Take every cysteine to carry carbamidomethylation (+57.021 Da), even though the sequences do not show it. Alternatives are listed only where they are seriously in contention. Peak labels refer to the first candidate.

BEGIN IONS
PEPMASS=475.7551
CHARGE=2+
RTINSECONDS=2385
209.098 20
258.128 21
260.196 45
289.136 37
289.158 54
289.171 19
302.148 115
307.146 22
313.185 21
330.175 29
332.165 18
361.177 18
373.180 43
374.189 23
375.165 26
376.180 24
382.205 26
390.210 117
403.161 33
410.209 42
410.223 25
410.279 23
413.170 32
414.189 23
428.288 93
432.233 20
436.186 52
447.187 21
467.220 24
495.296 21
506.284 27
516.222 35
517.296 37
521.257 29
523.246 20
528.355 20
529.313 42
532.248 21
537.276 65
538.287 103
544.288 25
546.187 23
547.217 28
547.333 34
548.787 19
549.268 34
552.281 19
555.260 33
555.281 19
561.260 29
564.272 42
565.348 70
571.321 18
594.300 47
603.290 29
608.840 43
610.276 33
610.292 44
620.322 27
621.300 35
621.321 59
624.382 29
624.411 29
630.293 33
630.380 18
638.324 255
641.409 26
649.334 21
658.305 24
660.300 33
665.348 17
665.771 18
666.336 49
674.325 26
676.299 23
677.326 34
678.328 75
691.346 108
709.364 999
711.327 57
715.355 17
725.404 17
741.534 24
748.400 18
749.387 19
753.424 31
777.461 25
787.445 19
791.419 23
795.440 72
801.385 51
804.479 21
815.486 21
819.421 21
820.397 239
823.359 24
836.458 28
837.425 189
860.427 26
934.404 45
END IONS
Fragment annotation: 289.158 (y(3)+ +GGR) | 390.210 (y(4)+ +T) | 537.276 (y(5)+ +F) | 638.324 (y(6)+ +T) | 709.364 (y(7)+ +A) | 837.425 (y(8)+ +Q) | 313.185 (b(3)+ +IQA) | 373.180 (y(4)-NH3+) | 620.322 (y(6)-H2O+) | 621.300 (y(6)-NH3+) | 691.346 (y(7)-H2O+) | 819.421 (y(8)-H2O+) | 820.397 (y(8)-NH3+) | 410.209 (y(8)-H2O++)
Interpretation: IQATFTGGR
ID confidence: near certain, 99%
Modified residues: none
Chemical formula: C41H67N13O13
Calculated mass: 949.4981 Da
Share of listed intensity explained: 44%
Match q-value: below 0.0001
Protein match: LSM complex subunit lsm7 (lsm7, O74499)
Organism: Schizosaccharomyces pombe
Measured neutral mass: 949.496 Da

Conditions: Sample from Schizosaccharomyces pombe 927. Sample conditions: material: mitochondria; extract: anti-cMyc immunoprecipitate. Peptides were generated by digestion with trypsin. Measured on timsTOF Pro.